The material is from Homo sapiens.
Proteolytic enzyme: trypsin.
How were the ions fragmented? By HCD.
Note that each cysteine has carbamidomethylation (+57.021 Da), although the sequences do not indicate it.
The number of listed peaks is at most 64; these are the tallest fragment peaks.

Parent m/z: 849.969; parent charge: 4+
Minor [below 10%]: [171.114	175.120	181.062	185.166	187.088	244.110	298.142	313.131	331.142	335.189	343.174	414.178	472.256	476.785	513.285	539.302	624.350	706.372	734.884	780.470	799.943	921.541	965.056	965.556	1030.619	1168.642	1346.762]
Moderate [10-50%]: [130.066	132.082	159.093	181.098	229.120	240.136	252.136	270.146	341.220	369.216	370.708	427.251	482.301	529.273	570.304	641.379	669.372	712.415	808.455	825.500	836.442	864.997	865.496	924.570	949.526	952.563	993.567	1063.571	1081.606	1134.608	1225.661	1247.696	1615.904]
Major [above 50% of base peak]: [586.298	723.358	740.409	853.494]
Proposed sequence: RGEGLGVALVESGWGSLLPTAVIANLLHGGPAER
Certainty: 0.99
PTMs: none
Explained intensity: 93%
Bond coverage: 26 of 33
From protein: Amyloid-beta A4 precursor protein-binding family A member 3 (APBA3, O96018)
Position in protein: 401-434
Species: Homo sapiens
Neutral mass: 3395.847 Da
Order taken from the database: R1-E3, G4-L5, P19-A21, P31-E33
Peak labels:
159.093  W immonium
171.114  GL internal
175.120  y1
229.120  VE internal
244.110  GW internal
252.136  PTA-H2O internal
270.146  PTA internal
298.142  PAE internal
313.131  SGW-H2O internal
331.142  SGW internal
335.189  b7++
341.220  NLL internal
343.174  b3
369.216  PTAV internal
370.708  b8++
427.251  b9++
472.256  y4
476.785  b10++
482.301  PTAVI internal
513.285  b5
529.273  y5
539.302  y16+++
570.304  b6
586.298  y6
624.350  y12++
641.379  a7
669.372  b7
706.372  b14++
712.415  a8
723.358  y7
734.884  b15++
740.409  b8
799.943  y16-NH3++
808.455  y16++
825.500  a9
836.442  y8
853.494  b9
864.997  y17++
865.496  y17++ 13C
921.541  y18++
924.570  a10
949.526  y9
952.563  b10
965.056  y19++
965.556  y19++ 13C
993.567  y20++
1063.571  y10
1081.606  b11
1134.608  y11
1168.642  b12
1225.661  b13
1247.696  y12
1346.762  y13
1615.904  y16